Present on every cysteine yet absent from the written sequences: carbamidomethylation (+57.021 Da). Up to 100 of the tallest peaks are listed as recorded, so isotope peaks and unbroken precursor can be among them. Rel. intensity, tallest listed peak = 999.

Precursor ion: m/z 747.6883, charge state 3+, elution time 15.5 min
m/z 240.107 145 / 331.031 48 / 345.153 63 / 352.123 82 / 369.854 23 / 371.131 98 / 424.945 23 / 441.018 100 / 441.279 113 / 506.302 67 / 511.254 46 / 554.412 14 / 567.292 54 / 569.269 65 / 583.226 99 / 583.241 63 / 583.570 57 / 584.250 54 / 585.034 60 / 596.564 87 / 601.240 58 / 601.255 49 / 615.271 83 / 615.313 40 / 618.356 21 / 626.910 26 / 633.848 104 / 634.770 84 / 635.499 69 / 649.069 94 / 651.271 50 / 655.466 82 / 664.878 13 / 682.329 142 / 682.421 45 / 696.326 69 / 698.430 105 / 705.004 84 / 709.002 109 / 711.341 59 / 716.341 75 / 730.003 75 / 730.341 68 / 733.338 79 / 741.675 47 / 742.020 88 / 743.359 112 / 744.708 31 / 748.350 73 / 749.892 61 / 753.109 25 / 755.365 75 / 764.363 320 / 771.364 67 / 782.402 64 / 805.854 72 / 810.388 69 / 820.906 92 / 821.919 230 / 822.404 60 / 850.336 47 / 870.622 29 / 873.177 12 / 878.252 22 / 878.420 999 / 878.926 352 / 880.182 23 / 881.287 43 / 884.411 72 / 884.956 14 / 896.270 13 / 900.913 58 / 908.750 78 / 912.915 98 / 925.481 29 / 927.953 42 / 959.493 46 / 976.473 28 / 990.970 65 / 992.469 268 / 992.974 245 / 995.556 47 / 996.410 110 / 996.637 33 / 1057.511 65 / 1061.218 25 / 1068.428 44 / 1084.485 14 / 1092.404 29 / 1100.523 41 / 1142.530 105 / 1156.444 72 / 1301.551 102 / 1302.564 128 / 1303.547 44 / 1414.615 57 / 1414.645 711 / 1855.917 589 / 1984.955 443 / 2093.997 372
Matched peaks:
567.29	y(4)
682.33	y(5) +D
810.39	y(6) +Q
1084.49	y(8) +HH
1301.55	y(10) +CG
651.27	y(10)^2
1414.65	y(11) +I
764.36	y(12)^2 +L
820.91	y(13)^2 +L
878.42	y(14)^2 +D
927.95	y(15)^2 +V
992.47	y(16)^2 +E
601.24	b(5)
1100.52	b(9)
716.34	b(12)^2 +GHH
755.37	y(12)-H2O^2
2094.00	y(17)-H2O
583.24	b(5)-H2O
696.33	b(6)-H2O
771.36	b(13)-H2O^2
741.68	precursor-H2O^3
742.02	precursor-NH3^3
878.93	y(14)^2 iso1
992.97	y(16)^2 iso1
1302.56	y(10) iso1
Sequences that fit:
* EQEVDLLICGHHQDFWSK | high, 99%
Calculated mass: 2240.0321 Da
Cleavages seen: 12 of 17
Observed mass: 2240.043 Da
Order not shown by the fragments: E1-Q2, F15-K18

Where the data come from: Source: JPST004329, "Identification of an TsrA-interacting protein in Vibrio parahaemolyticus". The study asks how the small protein TsrA represses the type III secretion system 2 regulator VtrB in Vibrio parahaemolyticus. His-tagged TsrA on Ni-NTA beads was incubated with bacterial lysate, and a co-purifying band of about 17 kDa was cut from an SDS-PAGE gel and identified by LC-MS/MS. The digest was prepared with trypsin.